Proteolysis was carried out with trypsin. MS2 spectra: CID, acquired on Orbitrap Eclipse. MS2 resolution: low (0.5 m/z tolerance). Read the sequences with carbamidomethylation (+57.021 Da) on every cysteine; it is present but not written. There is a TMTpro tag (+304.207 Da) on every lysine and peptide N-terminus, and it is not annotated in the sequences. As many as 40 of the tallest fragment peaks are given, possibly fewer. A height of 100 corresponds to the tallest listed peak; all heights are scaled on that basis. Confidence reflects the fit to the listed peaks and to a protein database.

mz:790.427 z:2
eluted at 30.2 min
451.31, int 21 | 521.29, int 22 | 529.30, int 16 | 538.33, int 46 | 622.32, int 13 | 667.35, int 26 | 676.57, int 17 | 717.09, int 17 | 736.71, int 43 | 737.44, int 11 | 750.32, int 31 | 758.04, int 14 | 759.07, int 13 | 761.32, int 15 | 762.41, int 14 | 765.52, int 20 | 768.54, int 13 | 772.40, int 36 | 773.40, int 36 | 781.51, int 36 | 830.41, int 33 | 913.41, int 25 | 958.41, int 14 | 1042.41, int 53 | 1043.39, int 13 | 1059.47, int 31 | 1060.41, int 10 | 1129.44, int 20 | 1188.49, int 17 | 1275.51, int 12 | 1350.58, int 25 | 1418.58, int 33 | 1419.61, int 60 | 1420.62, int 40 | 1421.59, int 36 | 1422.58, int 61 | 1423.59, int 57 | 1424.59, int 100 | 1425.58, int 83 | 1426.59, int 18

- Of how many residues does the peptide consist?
  Number of residues: 8.

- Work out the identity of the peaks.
  451.31 = y1+ +K, 538.33 = y2+ +S, 667.35 = y3+ +E, 830.41 = y4+ +Y, 958.41 = y5+ +Q, 1059.47 = y6+ +T, 1188.49 = y7+ +E, 521.29 = b2+ +SE, 622.32 = b3+ +T, 750.32 = b4+ +Q, 913.41 = b5+ +Y, 1042.41 = b6+ +E, 1129.44 = b7+ +S, 781.51 = p-H2O++, 1043.39 = b6+ isotope, 1060.41 = y6+ isotope

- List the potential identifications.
  SETQYESK, near certain, 99%

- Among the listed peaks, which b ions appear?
  b2, b3, b4, b5, b6 and b7.

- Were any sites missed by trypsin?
  Zero.

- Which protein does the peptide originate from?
  14-3-3 protein gamma (YWHAG, P61981), residues 113 to 120.